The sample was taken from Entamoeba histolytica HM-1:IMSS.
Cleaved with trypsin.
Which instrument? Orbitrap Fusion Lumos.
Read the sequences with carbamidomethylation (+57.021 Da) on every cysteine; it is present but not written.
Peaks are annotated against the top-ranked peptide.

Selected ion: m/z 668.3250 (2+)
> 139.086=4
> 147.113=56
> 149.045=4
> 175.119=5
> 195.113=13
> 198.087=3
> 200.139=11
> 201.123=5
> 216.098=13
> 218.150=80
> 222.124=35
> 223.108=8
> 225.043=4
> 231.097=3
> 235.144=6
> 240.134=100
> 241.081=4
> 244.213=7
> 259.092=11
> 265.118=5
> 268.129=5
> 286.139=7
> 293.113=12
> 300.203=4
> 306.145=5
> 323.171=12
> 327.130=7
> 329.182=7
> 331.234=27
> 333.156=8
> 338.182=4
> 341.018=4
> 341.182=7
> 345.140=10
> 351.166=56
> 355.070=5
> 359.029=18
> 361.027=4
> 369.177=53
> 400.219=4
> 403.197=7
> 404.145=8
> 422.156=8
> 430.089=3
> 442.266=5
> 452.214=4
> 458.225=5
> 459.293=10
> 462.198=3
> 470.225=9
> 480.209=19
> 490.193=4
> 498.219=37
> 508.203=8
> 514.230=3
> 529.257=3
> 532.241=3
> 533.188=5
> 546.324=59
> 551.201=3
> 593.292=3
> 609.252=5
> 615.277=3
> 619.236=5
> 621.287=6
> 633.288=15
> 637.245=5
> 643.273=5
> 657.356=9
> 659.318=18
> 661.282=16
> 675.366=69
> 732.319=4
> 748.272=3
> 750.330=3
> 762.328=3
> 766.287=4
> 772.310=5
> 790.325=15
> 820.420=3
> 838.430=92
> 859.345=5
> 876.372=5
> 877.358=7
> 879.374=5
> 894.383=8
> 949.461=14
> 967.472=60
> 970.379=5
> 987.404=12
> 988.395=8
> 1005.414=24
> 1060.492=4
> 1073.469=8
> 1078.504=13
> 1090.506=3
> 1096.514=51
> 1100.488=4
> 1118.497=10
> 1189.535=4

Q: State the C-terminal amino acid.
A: Lysine (K)

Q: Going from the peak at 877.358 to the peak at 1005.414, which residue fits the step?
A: Peak-to-peak difference 128.056; matches glutamine (Q), residue mass 128.059.

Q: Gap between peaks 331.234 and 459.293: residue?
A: A gap of 128.059 fits glutamine (Q), residue mass 128.059.

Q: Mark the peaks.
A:
y1: 147.113
y2: 218.150
y3: 331.234
y4: 459.293
y5: 546.324
y6: 675.366
y7: 838.430
y8: 967.472
y9: 1096.514
b2: 240.134
b3: 369.177
b4: 498.219
b5: 661.282
b6: 790.325
b7: 877.358
b8: 1005.414
b9: 1118.497
b10: 1189.535
y2-H2O: 200.139
y2-NH3: 201.123
y4-NH3: 442.266
y6-H2O: 657.356
y6-H2O 2+: 329.182
y7-H2O: 820.420
y8-H2O: 949.461
y9-H2O: 1078.504
b2-H2O: 222.124
b2-NH3: 223.108
b3-H2O: 351.166
b4-H2O: 480.209
b5-H2O: 643.273
b6-H2O: 772.310
b7-H2O: 859.345
b8-H2O: 987.404
b8-NH3: 988.395
b9-H2O: 1100.488
a3: 341.182
a4: 470.225
a5: 633.288
a6: 762.328
a9: 1090.506
precursor-H2O 2+: 659.318
int(SQ-H2O): 198.087
int(SQ): 216.098
int(EE-CO): 231.097
int(EE-H2O): 241.081
int(EE): 259.092
int(EY-CO): 265.118
int(EY): 293.113
int(ESQ-H2O): 327.130
int(ESQ): 345.140
int(SQIA): 400.219
int(EEY-H2O): 404.145
int(EEY): 422.156
int(ESQI): 458.225
int(YESQ): 508.203
int(EEYE): 551.201

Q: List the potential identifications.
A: (pyro)-QKEEYESQIAK
Confidence: 0.99

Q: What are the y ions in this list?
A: y1, y2, y3, y4, y5, y6, y7, y8 and y9.

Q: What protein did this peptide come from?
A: Myosin heavy chain (EHI_110180, C4LU72), residues 1189 to 1199.

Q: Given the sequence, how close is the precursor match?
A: Calculation gives m/z 668.3250, hence an error of 0.0 ppm.